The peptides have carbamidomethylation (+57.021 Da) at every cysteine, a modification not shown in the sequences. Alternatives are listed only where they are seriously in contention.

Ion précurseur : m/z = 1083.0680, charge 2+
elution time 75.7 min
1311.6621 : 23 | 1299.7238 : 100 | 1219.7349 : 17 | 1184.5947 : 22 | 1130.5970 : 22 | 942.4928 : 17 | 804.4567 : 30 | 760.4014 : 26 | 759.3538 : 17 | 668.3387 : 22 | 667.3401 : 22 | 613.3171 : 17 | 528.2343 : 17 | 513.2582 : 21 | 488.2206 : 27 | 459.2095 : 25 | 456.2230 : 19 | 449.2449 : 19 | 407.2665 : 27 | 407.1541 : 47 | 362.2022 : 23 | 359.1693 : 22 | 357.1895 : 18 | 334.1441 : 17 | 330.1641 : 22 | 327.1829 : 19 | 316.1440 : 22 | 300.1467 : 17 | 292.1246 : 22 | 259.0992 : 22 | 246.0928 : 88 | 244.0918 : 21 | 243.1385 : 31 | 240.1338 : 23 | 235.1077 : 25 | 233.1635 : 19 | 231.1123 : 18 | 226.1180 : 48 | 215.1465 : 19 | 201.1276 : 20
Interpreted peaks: 407.27 (y3), 1219.73 (y10), 246.09 (b2), 488.22 (b4)
Peptide call: MNLESEIESLKEELIFLK [0.90]
Mods: none; Formula: C97H161N21O32S; Theoretical neutral mass: 2164.1337 Da; Matched intensity: 15%; Backbone bonds with an ion: 4 of 17; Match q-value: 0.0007; Neutral mass: 2164.121 Da; Order taken from the database: M1-N2, L3-E4, S5-E8, S9-I15, F16-K18

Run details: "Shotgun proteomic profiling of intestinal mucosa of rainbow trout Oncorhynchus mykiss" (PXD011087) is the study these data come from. Material from Oncorhynchus mykiss was analysed. Sample details: material: posterior intestinal mucosa; treatment: Yersinia ruckeri biotype 2 (A7959-11) bath exposure; time: 3 days post exposure; extract: FASP tryptic digest. The digest was prepared with trypsin. The data come from TripleTOF 5600.